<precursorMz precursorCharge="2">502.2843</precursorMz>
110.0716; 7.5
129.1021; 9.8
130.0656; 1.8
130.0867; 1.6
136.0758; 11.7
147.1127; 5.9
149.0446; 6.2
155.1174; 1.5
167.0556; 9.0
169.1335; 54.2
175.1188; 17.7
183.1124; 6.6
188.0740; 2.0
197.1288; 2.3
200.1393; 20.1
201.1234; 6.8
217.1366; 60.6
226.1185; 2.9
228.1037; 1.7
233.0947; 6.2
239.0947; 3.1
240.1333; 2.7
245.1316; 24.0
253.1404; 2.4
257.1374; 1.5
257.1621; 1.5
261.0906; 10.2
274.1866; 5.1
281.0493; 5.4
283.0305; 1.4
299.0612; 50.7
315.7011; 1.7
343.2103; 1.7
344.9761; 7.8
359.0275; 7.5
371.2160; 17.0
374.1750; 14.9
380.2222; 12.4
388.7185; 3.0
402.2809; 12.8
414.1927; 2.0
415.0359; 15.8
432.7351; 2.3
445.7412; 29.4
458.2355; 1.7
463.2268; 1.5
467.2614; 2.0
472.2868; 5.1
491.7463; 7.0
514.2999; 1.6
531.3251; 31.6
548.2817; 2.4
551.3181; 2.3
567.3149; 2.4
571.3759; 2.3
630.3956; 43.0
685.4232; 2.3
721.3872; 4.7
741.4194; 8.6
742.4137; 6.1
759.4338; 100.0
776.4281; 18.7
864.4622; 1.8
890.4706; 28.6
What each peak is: {"175.1188": "y1", "274.1866": "y2", "402.2809": "y3", "531.3251": "y4", "630.3956": "y5", "315.7011": "y5++", "759.4338": "y6", "380.2222": "y6++", "890.4706": "y7", "445.7412": "y7++", "245.1316": "b2", "374.1750": "b3", "257.1621": "y2-NH3", "514.2999": "y4-NH3", "741.4194": "y6-H2O", "742.4137": "y6-NH3", "371.2160": "y6-H2O++", "217.1366": "a2", "233.0947": "int ME-CO", "261.0906": "int ME"}
First choice: LMEVEKVR [99%]
PTMs: none
Chemical formula: C43H78N12O13S
Calculated mass: 1002.5532 Da
Precursor mass error: +0.8 ppm
Explained intensity: 58%
Species: Homo sapiens
Precursor neutral mass: 1002.554 Da

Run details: The material is from Homo sapiens. Peptide fragmentation: HCD.